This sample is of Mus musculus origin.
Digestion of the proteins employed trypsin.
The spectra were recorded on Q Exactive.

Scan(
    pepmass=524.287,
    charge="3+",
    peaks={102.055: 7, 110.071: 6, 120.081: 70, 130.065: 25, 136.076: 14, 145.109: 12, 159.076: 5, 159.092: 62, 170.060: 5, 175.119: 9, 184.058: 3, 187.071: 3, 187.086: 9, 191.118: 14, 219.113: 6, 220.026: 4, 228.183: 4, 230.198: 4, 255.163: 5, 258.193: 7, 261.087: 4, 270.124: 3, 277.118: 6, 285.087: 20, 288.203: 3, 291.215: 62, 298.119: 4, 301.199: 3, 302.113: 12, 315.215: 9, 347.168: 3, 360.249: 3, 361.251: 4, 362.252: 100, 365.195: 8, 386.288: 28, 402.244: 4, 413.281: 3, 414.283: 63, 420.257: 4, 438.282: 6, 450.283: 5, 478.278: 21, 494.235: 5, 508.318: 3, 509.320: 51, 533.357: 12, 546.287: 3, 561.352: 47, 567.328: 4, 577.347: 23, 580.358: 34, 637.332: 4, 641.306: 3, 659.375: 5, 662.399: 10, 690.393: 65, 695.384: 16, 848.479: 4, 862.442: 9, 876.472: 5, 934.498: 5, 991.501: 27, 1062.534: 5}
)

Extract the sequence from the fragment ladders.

The neutral mass is 1569.839 Da for the 3+ precursor at m/z 524.287.

The y-ion series, read from the C-terminus, with a start of 19.018 (water plus a proton):
y1 291.215: +272.197 = K(+144.10)
y2 362.252: +71.037 = A
y3 509.320: +147.068 = F
y4 580.358: +71.038 = A
y5 695.384: +115.026 = D
Mass difference, last y ion to MH+: 875.46 = a gap, not read here

b ions, from the N-terminus, starting at a proton (1.007):
b1 258.193: +257.186 = L/I with the terminal +144.10
b2 315.215: +57.022 = G
b3 414.283: +99.068 = V
b4 561.352: +147.069 = F
b5 690.393: +129.041 = E
b6 876.472: +186.079 = W
b7 991.501: +115.029 = D
b8 1062.534: +71.033 = A
What is left from the last b ion to MH+ less water: 490.30 = a gap, not read here

The match is the peptide (+144.10)-IGVFEWDAFAK(+144.10). Its calculated mass is 1569.843 Da. The ladders do not distinguish L from I.

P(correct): 99%
Annotated peaks:
291.215,y1
362.252,y2
509.320,y3
255.163,y3++
580.358,y4
695.384,y5
258.193,b1
315.215,b2
414.283,b3
561.352,b4
690.393,b5
876.472,b6
991.501,b7
1062.534,b8
230.198,a1
386.288,a3
533.357,a4
662.399,a5
848.479,a6
159.076,int. DA-CO
187.071,int. DA
191.118,int. AF-CO
219.113,int. AF
277.118,int. FE
302.113,int. WD
102.055,imm(E)
120.081,imm(F)
159.092,imm(W)
145.109,tag ion